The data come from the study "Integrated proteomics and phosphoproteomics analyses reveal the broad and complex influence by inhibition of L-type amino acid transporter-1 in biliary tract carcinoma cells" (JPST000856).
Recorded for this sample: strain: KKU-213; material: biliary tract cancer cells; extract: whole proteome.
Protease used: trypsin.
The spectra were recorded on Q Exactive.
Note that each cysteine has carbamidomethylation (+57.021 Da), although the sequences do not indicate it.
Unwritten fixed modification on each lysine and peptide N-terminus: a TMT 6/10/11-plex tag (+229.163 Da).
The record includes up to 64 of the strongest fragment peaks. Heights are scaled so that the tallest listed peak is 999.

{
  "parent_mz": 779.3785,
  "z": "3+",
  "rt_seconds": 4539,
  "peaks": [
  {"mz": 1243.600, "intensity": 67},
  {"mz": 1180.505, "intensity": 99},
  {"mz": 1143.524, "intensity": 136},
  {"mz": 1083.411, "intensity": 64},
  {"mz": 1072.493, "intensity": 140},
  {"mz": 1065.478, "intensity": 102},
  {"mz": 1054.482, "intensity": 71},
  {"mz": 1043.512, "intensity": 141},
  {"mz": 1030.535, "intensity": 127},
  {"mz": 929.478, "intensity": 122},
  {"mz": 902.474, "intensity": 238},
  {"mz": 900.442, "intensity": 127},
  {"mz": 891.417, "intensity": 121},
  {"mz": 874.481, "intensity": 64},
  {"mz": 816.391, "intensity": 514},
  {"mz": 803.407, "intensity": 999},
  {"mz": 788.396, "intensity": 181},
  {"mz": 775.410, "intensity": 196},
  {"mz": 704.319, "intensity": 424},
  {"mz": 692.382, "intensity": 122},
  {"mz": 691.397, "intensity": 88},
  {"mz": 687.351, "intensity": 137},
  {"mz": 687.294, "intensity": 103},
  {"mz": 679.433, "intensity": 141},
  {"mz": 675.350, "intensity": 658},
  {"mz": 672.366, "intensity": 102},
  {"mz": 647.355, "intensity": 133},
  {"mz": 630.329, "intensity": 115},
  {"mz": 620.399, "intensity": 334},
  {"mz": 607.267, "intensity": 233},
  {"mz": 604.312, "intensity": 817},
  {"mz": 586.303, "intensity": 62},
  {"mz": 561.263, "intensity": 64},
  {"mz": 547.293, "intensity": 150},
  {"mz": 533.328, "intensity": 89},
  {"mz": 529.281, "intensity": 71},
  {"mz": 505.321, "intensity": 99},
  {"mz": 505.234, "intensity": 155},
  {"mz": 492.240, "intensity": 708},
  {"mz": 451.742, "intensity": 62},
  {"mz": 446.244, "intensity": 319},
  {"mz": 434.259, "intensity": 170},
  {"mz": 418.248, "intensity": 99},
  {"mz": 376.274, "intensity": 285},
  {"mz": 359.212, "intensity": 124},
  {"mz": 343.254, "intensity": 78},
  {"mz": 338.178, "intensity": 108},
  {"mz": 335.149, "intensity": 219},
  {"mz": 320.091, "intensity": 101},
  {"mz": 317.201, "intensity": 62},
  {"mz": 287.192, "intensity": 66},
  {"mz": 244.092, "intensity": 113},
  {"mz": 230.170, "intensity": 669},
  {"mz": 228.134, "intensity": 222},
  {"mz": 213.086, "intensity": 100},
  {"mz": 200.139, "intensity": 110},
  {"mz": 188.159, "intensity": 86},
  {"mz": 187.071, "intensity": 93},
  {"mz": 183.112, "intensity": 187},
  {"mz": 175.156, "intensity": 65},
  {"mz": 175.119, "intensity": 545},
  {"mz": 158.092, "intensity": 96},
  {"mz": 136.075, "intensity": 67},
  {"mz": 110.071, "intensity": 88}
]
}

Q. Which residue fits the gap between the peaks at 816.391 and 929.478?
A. Peak-to-peak difference 113.087; matches leucine or isoleucine (L/I), residue mass 113.084.

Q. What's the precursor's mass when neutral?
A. The expression (m/z − 1.00728) × 3 evaluates to 2335.114 Da.

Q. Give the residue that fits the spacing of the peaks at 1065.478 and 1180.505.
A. Peak-to-peak difference 115.027; matches aspartate (D), residue mass 115.027.

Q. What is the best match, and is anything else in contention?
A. SEPSGEINIDSSGETVGSGER
Confidence: fairly high

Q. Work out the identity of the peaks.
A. 230.170 [tag ion]; 175.119 [y1]; 816.391 [b6]; 704.319 [y14(2+)]; 446.244 [b2]; 788.396 [a6]; 505.234 [y5]; 1043.512 [b8]; 687.351 [b5]; 929.478 [b7]; 891.417 [y9]; 630.329 [b4]; 1065.478 [y11]; 1180.505 [y12]; 418.248 [a2]; 158.092 [y1-NH3]; 317.201 [b1]

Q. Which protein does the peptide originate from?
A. Condensin-2 complex subunit D3 (NCAPD3, P42695), residues 520 to 540.